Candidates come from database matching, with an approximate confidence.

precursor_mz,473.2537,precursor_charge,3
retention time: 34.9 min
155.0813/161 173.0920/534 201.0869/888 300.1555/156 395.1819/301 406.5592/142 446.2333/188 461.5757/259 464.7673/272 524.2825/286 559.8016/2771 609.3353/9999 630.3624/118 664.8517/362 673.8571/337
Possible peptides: {"AQ(+0.98)VARPGGDTIFGK": "90%"}
PTMs: deamidation on Q2
Formula: C62H100N18O20
Calculated mass: 1416.7361 Da
Mass error: +2.2 ppm
Explained intensity: 94%
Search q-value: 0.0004
Organism: Homo sapiens
Neutral mass: 1416.739 Da
Assigned peaks: 446.2333 -> y9(2+), 524.2825 -> y10(2+), 559.8016 -> y11(2+), 609.3353 -> y12(2+), 406.5592 -> y12(3+), 673.8571 -> y13(2+), 201.0869 -> b2, 300.1555 -> b3, 664.8517 -> y13-H2O(2+), 173.0920 -> a2, 155.0813 -> internal PG

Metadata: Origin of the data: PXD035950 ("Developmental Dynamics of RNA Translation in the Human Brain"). Organism of origin: Homo sapiens. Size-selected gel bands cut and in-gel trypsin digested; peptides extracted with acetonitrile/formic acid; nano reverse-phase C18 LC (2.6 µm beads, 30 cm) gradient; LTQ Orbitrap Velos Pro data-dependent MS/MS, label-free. Recorded for this sample: material: cerebral cortex; time: adult. Cleavage enzyme: trypsin. Mass spectrometer LTQ Orbitrap Velos, fragmentation CID.